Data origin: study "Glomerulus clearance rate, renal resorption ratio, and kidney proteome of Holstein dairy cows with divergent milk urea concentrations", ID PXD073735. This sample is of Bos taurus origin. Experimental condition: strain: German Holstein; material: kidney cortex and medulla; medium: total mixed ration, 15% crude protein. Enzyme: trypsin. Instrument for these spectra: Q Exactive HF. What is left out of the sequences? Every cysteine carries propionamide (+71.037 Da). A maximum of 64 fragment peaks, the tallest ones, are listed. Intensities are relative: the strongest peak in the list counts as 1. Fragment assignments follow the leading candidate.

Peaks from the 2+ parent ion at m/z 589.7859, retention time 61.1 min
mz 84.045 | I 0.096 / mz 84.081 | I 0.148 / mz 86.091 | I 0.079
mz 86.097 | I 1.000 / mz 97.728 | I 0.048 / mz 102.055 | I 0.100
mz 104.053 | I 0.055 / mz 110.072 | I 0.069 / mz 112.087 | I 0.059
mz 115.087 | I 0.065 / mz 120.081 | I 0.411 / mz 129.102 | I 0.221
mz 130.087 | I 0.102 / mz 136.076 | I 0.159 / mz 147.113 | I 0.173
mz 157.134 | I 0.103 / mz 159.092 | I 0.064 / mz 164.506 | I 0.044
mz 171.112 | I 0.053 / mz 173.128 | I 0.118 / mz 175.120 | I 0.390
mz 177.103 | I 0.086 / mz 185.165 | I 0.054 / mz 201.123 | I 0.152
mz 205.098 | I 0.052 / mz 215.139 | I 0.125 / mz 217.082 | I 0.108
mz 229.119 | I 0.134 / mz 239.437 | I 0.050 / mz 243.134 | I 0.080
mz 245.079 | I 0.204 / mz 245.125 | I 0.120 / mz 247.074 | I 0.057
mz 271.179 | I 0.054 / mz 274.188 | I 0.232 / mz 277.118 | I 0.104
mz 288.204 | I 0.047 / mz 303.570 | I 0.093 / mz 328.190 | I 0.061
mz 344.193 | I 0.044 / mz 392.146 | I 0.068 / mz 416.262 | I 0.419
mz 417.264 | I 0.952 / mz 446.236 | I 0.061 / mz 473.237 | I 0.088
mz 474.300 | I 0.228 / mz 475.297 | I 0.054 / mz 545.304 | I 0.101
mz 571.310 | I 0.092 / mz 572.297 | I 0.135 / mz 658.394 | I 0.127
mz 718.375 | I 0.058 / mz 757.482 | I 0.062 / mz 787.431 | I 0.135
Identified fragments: 175.120 -> y1 +R, 274.188 -> y2 +V, 446.236 -> y4 +GD, 545.304 -> y5 +V, 658.394 -> y6 +I, 787.431 -> y7 +E, 245.079 -> b2 +DE, 392.146 -> b3 +F, 217.082 -> a2, 84.045 -> imm(E-H2O), 86.097 -> imm(L/I), 102.055 -> imm(E), 112.087 -> imm(R-NH3), 120.081 -> imm(F)
Peptide: DEFEIVGDVR
Chance of being right: 99%
Mods: none
Elemental formula: C51H79N13O19
Monoisotopic mass: 1177.5615 Da
Error: -3.6 ppm
Share of listed intensity explained: 39%
Bonds covered: 7 of 9
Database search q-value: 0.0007
Neutral mass: 1177.557 Da
Residues whose order the peaks leave open: D1-E2, G7-D8